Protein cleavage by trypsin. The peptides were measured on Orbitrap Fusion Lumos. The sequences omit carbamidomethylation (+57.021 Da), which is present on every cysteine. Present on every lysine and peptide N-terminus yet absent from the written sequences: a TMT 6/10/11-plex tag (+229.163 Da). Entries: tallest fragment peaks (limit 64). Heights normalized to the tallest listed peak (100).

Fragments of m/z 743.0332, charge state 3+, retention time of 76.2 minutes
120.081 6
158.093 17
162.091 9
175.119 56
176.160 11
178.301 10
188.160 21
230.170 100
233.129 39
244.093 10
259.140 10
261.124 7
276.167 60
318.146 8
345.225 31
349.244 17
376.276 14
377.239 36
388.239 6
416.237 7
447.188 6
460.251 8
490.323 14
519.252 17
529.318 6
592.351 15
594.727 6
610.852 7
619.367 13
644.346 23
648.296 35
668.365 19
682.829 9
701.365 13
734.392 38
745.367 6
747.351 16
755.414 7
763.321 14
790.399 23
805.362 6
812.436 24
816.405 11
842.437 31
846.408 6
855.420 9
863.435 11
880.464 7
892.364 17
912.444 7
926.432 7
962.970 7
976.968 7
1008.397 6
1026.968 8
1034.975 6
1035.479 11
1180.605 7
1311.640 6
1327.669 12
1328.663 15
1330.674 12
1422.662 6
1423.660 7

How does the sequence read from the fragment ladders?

The 3+ precursor at m/z 743.0332 corresponds to a neutral mass of 2226.078 Da.

y fragments, read from the C-terminus, starting with one water and one proton (19.018):
y1 175.119: +156.101 = R
y2 276.167: +101.048 = T
y4 519.252: +243.085 = a gap consistent with D + Q, or E + N, or G + W
y5 648.296: +129.044 = E
y6 763.321: +115.025 = D
y7 892.364: +129.043 = E
Last y ion to whole peptide (MH+): 1334.72 = residues not identified by this step

b series from the N-terminal end, starting value H+ (1.007):
b1 377.239: +376.232 = F with the terminal +229.16
b2 490.323: +113.084 = L/I
b3 619.367: +129.044 = E
b4 734.392: +115.025 = D
b5 863.435: +129.043 = E

Across the two ladders, b 863.435 to the complement of y 892.364: 472.29 = a gap consistent with D + K(+229.16)

From these steps alone: FLEDE<472.29>EDE<243.085>TR. Any L could be I.

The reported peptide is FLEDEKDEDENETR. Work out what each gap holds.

472.29 = K(+229.16)D (calculated 472.285)
243.085 = NE (calculated 243.086)
The peptide's calculated mass is 2226.069 Da.

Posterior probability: 99%
Fragment ions: 120.081 (imm. F), 158.093 (y1-NH3), 175.119 (y1), 230.170 (whole tag), 244.093 (int(EN)), 259.140 (y2-NH3), 276.167 (y2), 349.244 (a1), 377.239 (b1), 490.323 (b2), 519.252 (y4), 610.852 (b6^2), 619.367 (b3), 648.296 (y5), 668.365 (b7^2), 682.829 (y9^2), 734.392 (b4), 747.351 (y10^2), 763.321 (y6), 790.399 (b9^2), 846.408 (b10-NH3^2), 863.435 (b5), 892.364 (y7)